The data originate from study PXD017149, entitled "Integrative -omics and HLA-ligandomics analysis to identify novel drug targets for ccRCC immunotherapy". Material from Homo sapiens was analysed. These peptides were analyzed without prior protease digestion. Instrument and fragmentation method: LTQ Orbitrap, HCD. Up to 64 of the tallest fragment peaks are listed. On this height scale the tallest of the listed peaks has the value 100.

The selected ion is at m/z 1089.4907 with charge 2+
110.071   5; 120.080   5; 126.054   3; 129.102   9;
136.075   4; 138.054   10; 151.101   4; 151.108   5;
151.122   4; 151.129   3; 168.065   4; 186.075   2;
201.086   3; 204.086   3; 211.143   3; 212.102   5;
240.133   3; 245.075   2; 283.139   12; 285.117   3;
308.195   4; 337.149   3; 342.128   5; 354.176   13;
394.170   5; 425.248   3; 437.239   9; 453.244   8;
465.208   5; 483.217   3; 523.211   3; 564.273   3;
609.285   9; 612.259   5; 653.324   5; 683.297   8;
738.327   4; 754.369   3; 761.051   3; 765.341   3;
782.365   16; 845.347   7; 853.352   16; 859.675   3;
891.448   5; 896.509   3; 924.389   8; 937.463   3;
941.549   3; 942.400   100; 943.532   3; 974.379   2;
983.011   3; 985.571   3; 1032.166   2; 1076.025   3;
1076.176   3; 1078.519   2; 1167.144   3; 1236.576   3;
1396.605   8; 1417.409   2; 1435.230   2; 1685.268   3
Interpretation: AEEPNAAVPDEIPPLEGDEDA (strong, 90%)
Mods: none; Chemical formula: C92H140N22O39; Calculated monoisotopic mass: 2176.9648 Da; Precursor mass error: +0.9 ppm; Share of listed intensity explained: 59%; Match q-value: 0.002; Protein: Heat shock protein HSP 90-beta (HSP90AB1, P08238); Taxon: Homo sapiens; Neutral mass: 2176.967 Da; Order not shown by the fragments: A1-E2, E3-A6, P9-I12, P14-A21
Assignments:
110.071   5 = ?; 120.080   5 = ?; 126.054   3 = ?; 129.102   9 = ?;
136.075   4 = ?; 138.054   10 = ?; 151.101   4 = ?; 151.108   5 = ?;
151.122   4 = ?; 151.129   3 = ?; 168.065   4 = ?; 186.075   2 = ?;
201.086   3 = b2; 204.086   3 = ?; 211.143   3 = IP internal; 212.102   5 = PN internal;
240.133   3 = ?; 245.075   2 = DE internal; 283.139   12 = PNA internal; 285.117   3 = ?;
308.195   4 = IPP internal; 337.149   3 = ?; 342.128   5 = PDE internal; 354.176   13 = PNAA internal;
394.170   5 = ?; 425.248   3 = ?; 437.239   9 = EIPP internal; 453.244   8 = PNAAV internal;
465.208   5 = ?; 483.217   3 = ?; 523.211   3 = b5-H2O; 564.273   3 = ?;
609.285   9 = PPLEGD internal; 612.259   5 = b6; 653.324   5 = ?; 683.297   8 = b7;
738.327   4 = ?; 754.369   3 = a8; 761.051   3 = ?; 765.341   3 = b8-NH3;
782.365   16 = b8; 845.347   7 = y8; 853.352   16 = ?; 859.675   3 = ?;
891.448   5 = ?; 896.509   3 = ?; 924.389   8 = y9-H2O; 937.463   3 = ?;
941.549   3 = ?; 942.400   100 = y9; 943.532   3 = ?; 974.379   2 = ?;
983.011   3 = ?; 985.571   3 = ?; 1032.166   2 = ?; 1076.025   3 = ?;
1076.176   3 = ?; 1078.519   2 = ?; 1167.144   3 = ?; 1236.576   3 = b12;
1396.605   8 = y13; 1417.409   2 = ?; 1435.230   2 = ?; 1685.268   3 = ?